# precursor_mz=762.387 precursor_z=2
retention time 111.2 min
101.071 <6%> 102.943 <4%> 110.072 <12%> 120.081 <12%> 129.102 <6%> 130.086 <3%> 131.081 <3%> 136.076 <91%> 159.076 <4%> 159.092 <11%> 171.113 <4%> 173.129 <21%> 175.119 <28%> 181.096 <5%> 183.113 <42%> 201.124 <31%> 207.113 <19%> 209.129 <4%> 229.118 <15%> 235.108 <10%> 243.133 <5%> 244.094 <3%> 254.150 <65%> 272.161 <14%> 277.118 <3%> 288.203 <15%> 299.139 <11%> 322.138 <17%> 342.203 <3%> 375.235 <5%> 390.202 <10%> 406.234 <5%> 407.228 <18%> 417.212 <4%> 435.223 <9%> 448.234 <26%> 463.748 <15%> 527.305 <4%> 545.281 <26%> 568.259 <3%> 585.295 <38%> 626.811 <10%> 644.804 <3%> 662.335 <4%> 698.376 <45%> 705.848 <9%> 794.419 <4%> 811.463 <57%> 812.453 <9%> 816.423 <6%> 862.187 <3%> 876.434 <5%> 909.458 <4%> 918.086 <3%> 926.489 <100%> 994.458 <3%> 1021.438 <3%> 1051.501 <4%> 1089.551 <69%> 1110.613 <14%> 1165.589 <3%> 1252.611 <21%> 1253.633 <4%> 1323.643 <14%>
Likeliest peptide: LSAYYN(+0.98)LLHC(+57.02)LR
Reliability: 0.99
Modified residues: deamidation on N6 and carbamidomethylation on C10 | Chemical formula: C69H106N18O19S | Theoretical neutral mass: 1522.7602 Da | Matched intensity: 84% | Backbone bonds with an ion: 11 of 11 | From protein: Prolactin (PRL, P01236) | Residues: 193-204 | Stretches of unproven order: none
Peak labels:
101.071 <6%> [unassigned] 102.943 <4%> [unassigned] 110.072 <12%> [immonium H] 120.081 <12%> [unassigned] 129.102 <6%> [unassigned] 130.086 <3%> [unassigned] 131.081 <3%> [internal-SA-CO] 136.076 <91%> [immonium Y] 159.076 <4%> [internal-SA] 159.092 <11%> [unassigned] 171.113 <4%> [unassigned] 173.129 <21%> [a_2] 175.119 <28%> [y_1] 181.096 <5%> [unassigned] 183.113 <42%> [b_2-H2O] 201.124 <31%> [b_2] 207.113 <19%> [internal-AY-CO] 209.129 <4%> [unassigned] 229.118 <15%> [internal-N(+0.98)L] 235.108 <10%> [internal-AY] 243.133 <5%> [unassigned] 244.094 <3%> [unassigned] 254.150 <65%> [b_3-H2O] 272.161 <14%> [b_3] 277.118 <3%> [unassigned] 288.203 <15%> [y_2] 299.139 <11%> [unassigned] 322.138 <17%> [internal-SAY] 342.203 <3%> [internal-N(+0.98)LL] 375.235 <5%> [unassigned] 390.202 <10%> [unassigned] 406.234 <5%> [y_6²⁺] 407.228 <18%> [a_4] 417.212 <4%> [b_4-H2O] 435.223 <9%> [b_4] 448.234 <26%> [y_3] 463.748 <15%> [y_7²⁺] 527.305 <4%> [unassigned] 545.281 <26%> [y_8²⁺] 568.259 <3%> [unassigned] 585.295 <38%> [y_4] 626.811 <10%> [y_9²⁺] 644.804 <3%> [unassigned] 662.335 <4%> [y_10²⁺] 698.376 <45%> [y_5] 705.848 <9%> [y_11²⁺] 794.419 <4%> [unassigned] 811.463 <57%> [y_6] 812.453 <9%> [unassigned] 816.423 <6%> [unassigned] 862.187 <3%> [unassigned] 876.434 <5%> [unassigned] 909.458 <4%> [y_7-NH3] 918.086 <3%> [unassigned] 926.489 <100%> [y_7] 994.458 <3%> [unassigned] 1021.438 <3%> [unassigned] 1051.501 <4%> [unassigned] 1089.551 <69%> [y_8] 1110.613 <14%> [unassigned] 1165.589 <3%> [unassigned] 1252.611 <21%> [y_9] 1253.633 <4%> [unassigned] 1323.643 <14%> [y_10]

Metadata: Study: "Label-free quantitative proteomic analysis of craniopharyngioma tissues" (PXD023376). The origin of the sample is Homo sapiens. The sample: material: tumor tissue; clinical group: adamantinomatous craniopharyngioma. Digestion enzyme: trypsin. Fragment spectra were generated by HCD and measured on Q Exactive Plus.